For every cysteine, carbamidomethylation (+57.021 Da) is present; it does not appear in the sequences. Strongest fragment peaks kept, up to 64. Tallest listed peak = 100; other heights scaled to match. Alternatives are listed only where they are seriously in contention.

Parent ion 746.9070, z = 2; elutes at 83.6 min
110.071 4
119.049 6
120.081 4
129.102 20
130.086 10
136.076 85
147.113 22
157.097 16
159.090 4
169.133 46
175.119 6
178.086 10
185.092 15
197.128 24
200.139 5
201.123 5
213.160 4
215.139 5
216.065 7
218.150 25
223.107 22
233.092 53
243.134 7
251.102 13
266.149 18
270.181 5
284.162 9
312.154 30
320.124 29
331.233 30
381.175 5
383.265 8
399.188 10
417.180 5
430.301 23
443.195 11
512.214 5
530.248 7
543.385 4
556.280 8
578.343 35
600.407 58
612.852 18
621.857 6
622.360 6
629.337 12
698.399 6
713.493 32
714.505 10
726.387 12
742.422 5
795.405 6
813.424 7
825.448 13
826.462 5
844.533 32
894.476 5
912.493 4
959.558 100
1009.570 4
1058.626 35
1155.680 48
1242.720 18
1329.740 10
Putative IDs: {"YSSPVDMLGIVLAK": 0.99}
Calculated mass: 1491.8007 Da
Mass error: -0.8 ppm
Explained intensity: 86%
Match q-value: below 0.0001
Protein: Nebulin (Neb, A0A571BF58)
Explained peaks: 959.558 (y(9)); 136.076 (imm(Y)); 600.407 (y(6)); 233.092 (b(2)-H2O); 1155.680 (y(11)); 169.133 (internal PV-CO); 578.343 (y(11)^2); 1058.626 (y(10)); 844.533 (y(8)); 713.493 (y(7)); 312.154 (internal PVD); 331.233 (y(3)); 320.124 (b(3)-H2O); 218.150 (y(2)); 197.128 (internal PV); 430.301 (y(4)); 147.113 (y(1)); 223.107 (a(2)); 129.102 (y(1)-H2O); 266.149 (internal SPV-H2O); 1242.720 (y(12)); 612.852 (y(12)-H2O^2); 157.097 (internal SP-CO); 185.092 (internal SP); 251.102 (b(2)); 443.195 (internal PVDM); 399.188 (internal SPVD); 1329.740 (y(13)); 130.086 (y(1)-NH3); 284.162 (internal SPV); 383.265 (internal LGIV); 556.280 (internal PVDML); 622.360 (y(12)^2 iso1); 621.857 (y(12)^2); 417.180 (b(4)-H2O); 270.181 (internal GIV); 201.123 (y(2)-NH3); 200.139 (y(2)-H2O); 543.385 (y(5)); 213.160 (internal IV)

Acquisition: The sample under study is from Mus musculus. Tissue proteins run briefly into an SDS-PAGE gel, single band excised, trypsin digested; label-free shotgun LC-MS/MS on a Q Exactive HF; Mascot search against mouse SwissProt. The sample was digested using trypsin. The fragmentation method was HCD, and the measurements were made on Q Exactive HF.